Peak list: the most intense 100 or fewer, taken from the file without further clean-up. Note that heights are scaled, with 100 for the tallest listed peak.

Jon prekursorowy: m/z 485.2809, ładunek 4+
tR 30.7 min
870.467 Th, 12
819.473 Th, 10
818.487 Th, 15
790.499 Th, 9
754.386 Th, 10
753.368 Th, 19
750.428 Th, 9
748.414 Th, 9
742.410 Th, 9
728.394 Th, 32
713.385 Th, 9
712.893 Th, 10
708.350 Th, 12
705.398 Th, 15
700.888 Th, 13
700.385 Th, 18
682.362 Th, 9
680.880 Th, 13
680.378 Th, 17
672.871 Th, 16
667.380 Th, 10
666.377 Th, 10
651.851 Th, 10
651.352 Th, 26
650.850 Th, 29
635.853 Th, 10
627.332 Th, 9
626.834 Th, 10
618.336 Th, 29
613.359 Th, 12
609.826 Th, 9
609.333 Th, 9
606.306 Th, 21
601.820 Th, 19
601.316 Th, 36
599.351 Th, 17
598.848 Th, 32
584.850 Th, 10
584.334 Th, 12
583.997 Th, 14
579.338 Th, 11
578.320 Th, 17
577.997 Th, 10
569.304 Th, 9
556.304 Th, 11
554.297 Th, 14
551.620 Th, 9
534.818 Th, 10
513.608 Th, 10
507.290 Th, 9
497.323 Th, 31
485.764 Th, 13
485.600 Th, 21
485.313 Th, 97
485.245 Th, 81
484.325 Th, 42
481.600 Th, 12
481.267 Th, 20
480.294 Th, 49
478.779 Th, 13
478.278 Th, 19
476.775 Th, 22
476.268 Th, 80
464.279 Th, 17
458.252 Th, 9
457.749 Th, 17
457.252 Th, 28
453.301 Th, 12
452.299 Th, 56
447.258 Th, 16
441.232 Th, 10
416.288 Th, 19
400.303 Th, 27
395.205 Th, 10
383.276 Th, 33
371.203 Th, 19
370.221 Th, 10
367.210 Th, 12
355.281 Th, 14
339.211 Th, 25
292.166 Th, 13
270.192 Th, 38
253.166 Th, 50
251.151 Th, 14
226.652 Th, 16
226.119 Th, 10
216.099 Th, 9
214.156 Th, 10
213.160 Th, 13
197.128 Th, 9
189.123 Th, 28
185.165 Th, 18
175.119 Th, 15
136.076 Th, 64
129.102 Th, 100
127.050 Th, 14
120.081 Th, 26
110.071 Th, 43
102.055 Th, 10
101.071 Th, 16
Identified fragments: 101.071 (Q immonium); 110.071 (H immonium); 136.076 (Y immonium); 189.123 (y2); 253.166 (b2-NH3); 270.192 (b2); 355.281 (a3); 383.276 (b3); 416.288 (y4); 478.278 (b8^2); 478.779 (b8^2 iso1); 480.294 (b4-NH3); 481.267 (y12^3); 481.600 (y12^3 iso1); 497.323 (b4); 534.818 (b9^2); 554.297 (int YYKV); 583.997 (b14^3); 584.334 (b14^3 iso1); 598.848 (b10^2); 599.351 (b10^2 iso1); 672.871 (y11^2); 680.378 (b11^2); 680.880 (b11^2 iso1); 705.398 (b6); 742.410 (y6); 818.487 (b7); 870.467 (y7)
Rank 1: LRLNPQ[Ammonia-loss]IHLQYYKVLG (prob. 45%) or LRLN[Ammonia-loss]PQIHLQYYKVLG (prob. 30%) or another sequence or form (prob. 25%)
Measured neutral mass: 1937.094 Da

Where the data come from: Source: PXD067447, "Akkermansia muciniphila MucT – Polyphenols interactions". Sampled organism(s): Akkermansia muciniphila ATCC BAA-835. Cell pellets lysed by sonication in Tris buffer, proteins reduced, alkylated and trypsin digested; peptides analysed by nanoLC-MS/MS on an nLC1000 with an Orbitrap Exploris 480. The sample: strain: MucT (ATCC BAA-835); material: cells; medium: basal medium; treatment: vehicle control; time: 21 h. The peptides come from proteins digested with trypsin. Fragmentation: HCD; instrument: Orbitrap Exploris 480.